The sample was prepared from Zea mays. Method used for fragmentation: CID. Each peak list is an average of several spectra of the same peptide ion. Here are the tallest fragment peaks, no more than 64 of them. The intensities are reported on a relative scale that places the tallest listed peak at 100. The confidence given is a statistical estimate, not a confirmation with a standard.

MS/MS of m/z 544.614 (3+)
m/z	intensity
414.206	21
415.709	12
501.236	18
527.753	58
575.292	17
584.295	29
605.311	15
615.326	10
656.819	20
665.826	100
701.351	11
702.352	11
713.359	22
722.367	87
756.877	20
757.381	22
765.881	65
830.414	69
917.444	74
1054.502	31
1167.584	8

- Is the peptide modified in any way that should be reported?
  Negative.

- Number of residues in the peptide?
  14 residues long.

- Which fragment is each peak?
  414.206 → internal YLH
415.709 → y7 2+
501.236 → internal YLHS
527.753 → y9 2+
575.292 → y10-H2O 2+
584.295 → y10 2+
605.311 → y5
656.819 → y11-H2O 2+
665.826 → y11 2+
713.359 → y12-H2O 2+
722.367 → y12 2+
756.877 → y13-H2O 2+
757.381 → y13-H2O 2+ isotope
765.881 → y13 2+
830.414 → y7
917.444 → y8
1054.502 → y9
1167.584 → y10

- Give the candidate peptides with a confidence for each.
  TSIYLHSPQETEVK, near certain, 99%

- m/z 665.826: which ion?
  What appears at m/z 665.826 is y11 2+, namely the last 11 residues (YLHSPQETEVK), charge 2+.

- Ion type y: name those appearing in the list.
  y5, y7, y8, y9, y10, y11, y12 and y13.

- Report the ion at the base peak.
  The ion observed at m/z 665.826 is y11 2+. It represents the last 11 residues (YLHSPQETEVK), charge 2+.